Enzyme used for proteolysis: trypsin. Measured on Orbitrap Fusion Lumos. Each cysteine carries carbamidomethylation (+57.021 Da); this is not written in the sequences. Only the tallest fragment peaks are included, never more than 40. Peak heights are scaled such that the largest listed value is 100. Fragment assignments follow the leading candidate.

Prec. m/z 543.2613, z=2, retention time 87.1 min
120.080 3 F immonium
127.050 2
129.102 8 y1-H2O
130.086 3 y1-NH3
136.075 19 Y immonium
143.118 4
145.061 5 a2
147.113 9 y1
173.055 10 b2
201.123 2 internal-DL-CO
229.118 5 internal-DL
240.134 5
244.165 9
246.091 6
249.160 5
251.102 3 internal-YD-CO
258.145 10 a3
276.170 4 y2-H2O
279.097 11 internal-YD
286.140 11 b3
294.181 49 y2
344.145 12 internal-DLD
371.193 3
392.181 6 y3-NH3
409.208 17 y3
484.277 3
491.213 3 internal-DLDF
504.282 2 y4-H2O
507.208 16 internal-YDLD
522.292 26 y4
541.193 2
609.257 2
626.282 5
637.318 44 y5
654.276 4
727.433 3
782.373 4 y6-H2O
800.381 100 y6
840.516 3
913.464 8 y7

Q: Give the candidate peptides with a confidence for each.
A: DGLYDLDFK
Assignment confidence: 99%

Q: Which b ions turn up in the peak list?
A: b2 and b3.

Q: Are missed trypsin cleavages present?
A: Zero missed sites.

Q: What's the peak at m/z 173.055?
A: The ion b2 gives the peak at m/z 173.055; it corresponds to the first 2 residues (DG), charge 1+.

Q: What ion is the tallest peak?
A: Peak at m/z 800.381, assigned y6: the last 6 residues (YDLDFK), charge 1+.